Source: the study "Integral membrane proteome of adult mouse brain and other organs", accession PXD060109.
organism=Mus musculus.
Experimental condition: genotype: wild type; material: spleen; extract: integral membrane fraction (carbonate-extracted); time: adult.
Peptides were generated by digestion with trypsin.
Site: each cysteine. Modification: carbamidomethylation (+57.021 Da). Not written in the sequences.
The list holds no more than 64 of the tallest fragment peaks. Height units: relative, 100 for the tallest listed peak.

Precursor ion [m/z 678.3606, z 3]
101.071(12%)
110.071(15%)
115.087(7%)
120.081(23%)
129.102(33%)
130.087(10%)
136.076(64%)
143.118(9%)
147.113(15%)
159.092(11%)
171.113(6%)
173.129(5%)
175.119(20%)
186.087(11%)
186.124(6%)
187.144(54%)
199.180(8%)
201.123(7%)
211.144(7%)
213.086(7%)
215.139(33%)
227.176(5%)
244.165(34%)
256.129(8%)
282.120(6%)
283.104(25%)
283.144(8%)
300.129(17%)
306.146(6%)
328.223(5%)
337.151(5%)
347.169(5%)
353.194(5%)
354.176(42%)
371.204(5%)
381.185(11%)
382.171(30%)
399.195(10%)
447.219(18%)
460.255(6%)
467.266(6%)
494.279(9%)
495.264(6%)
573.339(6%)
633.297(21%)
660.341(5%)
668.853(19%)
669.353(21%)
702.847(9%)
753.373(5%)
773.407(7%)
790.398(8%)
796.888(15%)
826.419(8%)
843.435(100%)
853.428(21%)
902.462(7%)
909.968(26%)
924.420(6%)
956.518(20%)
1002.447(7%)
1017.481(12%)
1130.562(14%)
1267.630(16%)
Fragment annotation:
* 175.119 = y1 +R
* 347.169 = y3 +GD
* 460.255 = y4 +L
* 573.339 = y5 +L
* 773.407 = y7 +AE
* 902.462 = y8 +E
* 1017.481 = y9 +D
* 1130.562 = y10 +L
* 1267.630 = y11 +H
* 702.847 = y12²⁺ +H
* 753.373 = y13²⁺ +T
* 796.888 = y14²⁺ +S
* 853.428 = y15²⁺ +L
* 909.968 = y16²⁺ +I
* 215.139 = b2 +TL
* 328.223 = b3 +I
* 187.144 = a2
* 110.071 = imm H
Assignment: TLILSTHHLDEAELLGDR, 99%
Modifications: none; Elemental formula: C88H145N25O30; Theoretical neutral mass: 2032.0589 Da; Precursor mass error: +0.5 ppm; Intensity explained: 28%; Bond coverage: 14 of 17; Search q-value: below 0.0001; From protein: ATP-binding cassette sub-family A member 7 (Abca7, Q91V24); Protein positions: 987-1004; Measured neutral mass: 2032.060 Da
Further peaks fit a co-eluting peptide: QGNVLPLWGNEK (2+, m/z 677.86): y1 147.113, b2 186.087, b3 300.129, y4 447.219, y5 633.297, y7 843.435, y8 956.518